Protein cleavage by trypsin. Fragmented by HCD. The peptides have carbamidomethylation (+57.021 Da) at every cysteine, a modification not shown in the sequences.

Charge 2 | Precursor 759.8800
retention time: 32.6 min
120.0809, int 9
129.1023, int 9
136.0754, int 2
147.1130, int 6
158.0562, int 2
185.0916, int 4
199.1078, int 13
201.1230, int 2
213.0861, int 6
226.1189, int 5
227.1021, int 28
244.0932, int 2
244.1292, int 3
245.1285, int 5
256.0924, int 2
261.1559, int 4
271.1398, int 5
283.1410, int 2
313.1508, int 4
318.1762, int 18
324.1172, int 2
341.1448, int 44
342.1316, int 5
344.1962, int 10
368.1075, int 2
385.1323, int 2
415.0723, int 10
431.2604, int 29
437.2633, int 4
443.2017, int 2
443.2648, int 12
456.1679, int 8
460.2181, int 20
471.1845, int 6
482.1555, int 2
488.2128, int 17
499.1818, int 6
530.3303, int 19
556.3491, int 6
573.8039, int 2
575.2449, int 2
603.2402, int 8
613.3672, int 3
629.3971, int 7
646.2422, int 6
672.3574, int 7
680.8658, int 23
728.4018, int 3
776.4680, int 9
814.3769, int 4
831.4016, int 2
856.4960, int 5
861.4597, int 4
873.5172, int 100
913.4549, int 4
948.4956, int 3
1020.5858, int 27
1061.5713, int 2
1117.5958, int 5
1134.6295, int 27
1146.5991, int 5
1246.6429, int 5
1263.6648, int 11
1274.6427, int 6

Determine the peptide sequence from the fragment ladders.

Taking the precursor at m/z 759.8800 with its charge of 2+, we get a neutral mass of 1517.745 Da.

y series, C-terminal residue first, counted from water plus a proton (19.018):
y1 147.1130: +128.0952 = K
y2 261.1559: +114.0429 = N
y3 318.1762: +57.0203 = G
y4 431.2604: +113.0842 = L/I
y5 530.3303: +99.0699 = V
y6 629.3971: +99.0668 = V
y7 776.4680: +147.0709 = F
y8 873.5172: +97.0492 = P
y9 1020.5858: +147.0686 = F
y10 1134.6295: +114.0437 = N
y11 1263.6648: +129.0353 = E
Intact peptide (MH+) less the final y ion: 255.09 = unidentified residues

b series, N-terminal residue first, counted from a proton (1.007):
b? 256.0924: +255.0851 = unidentified residues
b? 385.1323: +129.0399 = E
b? 499.1818: +114.0495 = N
b? 646.2422: +147.0604 = F

Partial sequence: [255.0851 Da]ENFPFVVLGNK. Mass does not tell L from I, so L stands for either.

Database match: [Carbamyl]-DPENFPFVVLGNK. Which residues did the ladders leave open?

Gap 255.0851 -> [Carbamyl]-DP (255.086)
Calculated mass 1517.751 Da; observed 1517.745 Da.

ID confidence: near certain
Fragment assignments: 873.52 -> y8, 341.14 -> int. PEN, 431.26 -> y4, 227.10 -> int. PE, 1020.59 -> y9, 1134.63 -> y10, 680.87 -> y12 2+, 530.33 -> y5, 318.18 -> y3, 488.21 -> int. PENF, 199.11 -> int. PE-CO, 443.26 -> int. PFVV, 1263.66 -> y11, 344.20 -> int. PFV, 776.47 -> y7, 129.10 -> y1-H2O, 120.08 -> immonium F, 629.40 -> y6, 672.36 -> y12-NH3 2+, 499.18 -> b4, 646.24 -> b5, 556.35 -> int. PFVVL, 471.18 -> a4, 147.11 -> y1, 1117.60 -> y10-NH3, 856.50 -> y8-NH3, 245.13 -> int. FP, 1246.64 -> y11-NH3, 261.16 -> y2, 437.26 -> y8 2+, 613.37 -> int. PFVVLG, 244.13 -> y2-NH3, 244.09 -> int. EN, 256.09 -> b2, 482.16 -> b4-NH3, 385.13 -> b3